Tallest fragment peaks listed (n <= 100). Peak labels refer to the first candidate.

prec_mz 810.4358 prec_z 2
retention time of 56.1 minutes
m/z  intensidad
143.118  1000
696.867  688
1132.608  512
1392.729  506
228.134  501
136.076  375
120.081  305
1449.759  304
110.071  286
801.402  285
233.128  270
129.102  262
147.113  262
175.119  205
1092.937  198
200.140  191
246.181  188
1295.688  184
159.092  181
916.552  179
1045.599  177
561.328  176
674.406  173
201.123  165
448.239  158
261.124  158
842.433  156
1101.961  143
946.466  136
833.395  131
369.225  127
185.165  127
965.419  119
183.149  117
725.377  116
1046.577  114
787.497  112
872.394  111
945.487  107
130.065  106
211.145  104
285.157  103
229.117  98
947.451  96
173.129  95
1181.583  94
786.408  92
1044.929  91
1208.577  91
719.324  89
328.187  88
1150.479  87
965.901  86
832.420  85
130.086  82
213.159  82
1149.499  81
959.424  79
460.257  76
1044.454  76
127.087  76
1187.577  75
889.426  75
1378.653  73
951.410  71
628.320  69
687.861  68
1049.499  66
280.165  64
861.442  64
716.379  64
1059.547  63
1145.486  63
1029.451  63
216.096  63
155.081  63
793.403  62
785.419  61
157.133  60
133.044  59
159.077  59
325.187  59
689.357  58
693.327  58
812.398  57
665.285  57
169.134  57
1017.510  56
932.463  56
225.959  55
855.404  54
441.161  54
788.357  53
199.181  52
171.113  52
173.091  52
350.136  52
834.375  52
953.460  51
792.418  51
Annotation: 147.113: y1 +K; 246.181: y2 +V; 448.239: y4 +SD; 561.328: y5 +L; 674.406: y6 +I; 787.497: y7 +I; 916.552: y8 +E; 1132.608: y10 +SE; 1295.688: y11 +Y; 1392.729: y12 +P; 696.867: y12^2+; 1449.759: y13 +G; 725.377: y13^2+; 171.113: b1 +[+57.0215]-L; 228.134: b2 +G; 325.187: b3 +P; 946.466: b8; 1059.547: b9 +I; 129.102: y1-H2O; 130.086: y1-NH3; 687.861: y12-H2O^2+; 716.379: y13-H2O^2+; 143.118: a1; 200.140: a2; 127.087: int GP-CO; 155.081: int GP; 173.129: int LS-CO; 201.123: int LS; 233.128: int PY-CO; 261.124: int PY; 719.324: int PYSEEI; 136.076: Y immonium
Interpretation: [+57.0215]-LGPYSEEIILSDVK
Est. probability: 0.90
Runners-up: none
Mass error: +7.2 ppm
Cleavages seen: 11 of 13
Source protein: Putative nuclear GTPase SLIP-GC-like (LOC118288793, A0A2U9CWQ2)
Protein positions: 130-143
Stretches of unproven order: S5-E6, S11-D12

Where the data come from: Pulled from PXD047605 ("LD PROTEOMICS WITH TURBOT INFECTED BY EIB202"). Sampled organism(s): Scophthalmus maximus. The proteins had been digested by trypsin. Which instrument and fragmentation? Q Exactive HF and HCD.